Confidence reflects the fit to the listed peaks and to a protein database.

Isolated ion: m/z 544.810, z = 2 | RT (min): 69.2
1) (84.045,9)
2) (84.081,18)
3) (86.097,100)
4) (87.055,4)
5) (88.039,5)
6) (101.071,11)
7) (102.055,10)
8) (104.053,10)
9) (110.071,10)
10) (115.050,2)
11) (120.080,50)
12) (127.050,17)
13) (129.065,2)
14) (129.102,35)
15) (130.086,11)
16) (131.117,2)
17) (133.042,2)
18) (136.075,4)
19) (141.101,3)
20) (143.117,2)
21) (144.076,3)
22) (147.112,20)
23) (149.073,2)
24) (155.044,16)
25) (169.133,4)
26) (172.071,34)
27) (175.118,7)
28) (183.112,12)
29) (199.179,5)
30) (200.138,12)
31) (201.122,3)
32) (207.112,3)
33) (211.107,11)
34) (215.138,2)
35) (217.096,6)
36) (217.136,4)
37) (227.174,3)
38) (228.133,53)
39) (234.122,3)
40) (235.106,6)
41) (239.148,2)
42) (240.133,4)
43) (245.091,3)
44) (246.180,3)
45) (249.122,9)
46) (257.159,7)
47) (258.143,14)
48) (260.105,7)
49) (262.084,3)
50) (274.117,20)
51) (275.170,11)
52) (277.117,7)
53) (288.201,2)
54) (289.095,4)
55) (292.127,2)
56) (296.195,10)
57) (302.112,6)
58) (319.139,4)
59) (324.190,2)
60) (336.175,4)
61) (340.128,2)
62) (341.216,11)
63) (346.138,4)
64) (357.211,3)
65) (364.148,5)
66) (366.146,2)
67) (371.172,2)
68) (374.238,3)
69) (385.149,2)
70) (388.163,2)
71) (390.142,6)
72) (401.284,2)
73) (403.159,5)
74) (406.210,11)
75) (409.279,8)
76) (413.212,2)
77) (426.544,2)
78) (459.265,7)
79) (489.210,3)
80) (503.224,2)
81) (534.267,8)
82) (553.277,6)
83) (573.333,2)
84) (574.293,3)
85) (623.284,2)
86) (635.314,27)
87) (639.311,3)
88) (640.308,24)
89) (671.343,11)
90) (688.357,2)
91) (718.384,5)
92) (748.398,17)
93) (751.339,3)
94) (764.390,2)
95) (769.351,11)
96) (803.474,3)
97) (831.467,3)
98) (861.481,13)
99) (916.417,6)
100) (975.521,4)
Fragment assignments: 147.11 [y1 +K], 246.18 [y2 +V], 374.24 [y3 +Q], 534.27 [y4 +C(+57.02)], 635.31 [y5 +T], 748.40 [y6 +L], 861.48 [y7 +L], 975.52 [y8 +N], 228.13 [b2 +LN], 341.22 [b3 +L], 129.10 [y1-H2O], 130.09 [y1-NH3], 357.21 [y3-NH3], 211.11 [b2-NH3], 324.19 [b3-NH3], 200.14 [a2], 388.16 [int C(+57.02)QV], 390.14 [int TC(+57.02)Q], 489.21 [int TC(+57.02)QV], 503.22 [int LTC(+57.02)Q], 84.05 [immonium Q-NH3], 84.08 [immonium K-NH3], 86.10 [immonium L/I], 87.06 [immonium N], 101.07 [immonium Q], 133.04 [immonium C(cam)]
Peptide: LNLLTC(+57.02)QVK
ID confidence: 99%
Modifications: carbamidomethylation on C6; Molecular formula: C47H85N13O14S; Calculated mass: 1087.6060 Da; Bonds covered: 8 of 8; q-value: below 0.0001; Residues the ladder does not order: none
Probably mixed in: GNFESFMQK/2 at m/z 544.25, with 172.07 [b2], 275.17 [y2], 319.14 [b3], 406.21 [y3], 553.28 [y4], 640.31 [y5], 769.35 [y6], 916.42 [y7]

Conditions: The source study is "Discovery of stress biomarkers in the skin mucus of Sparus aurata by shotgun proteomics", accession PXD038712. Taxon: Sparus aurata. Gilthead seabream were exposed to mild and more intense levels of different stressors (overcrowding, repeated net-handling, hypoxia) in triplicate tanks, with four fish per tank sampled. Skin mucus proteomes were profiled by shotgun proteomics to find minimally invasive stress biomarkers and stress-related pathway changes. Experimental condition: material: skin mucus; treatment: hypoxia. Digestion protease: trypsin. Acquisition instrument: Q Exactive.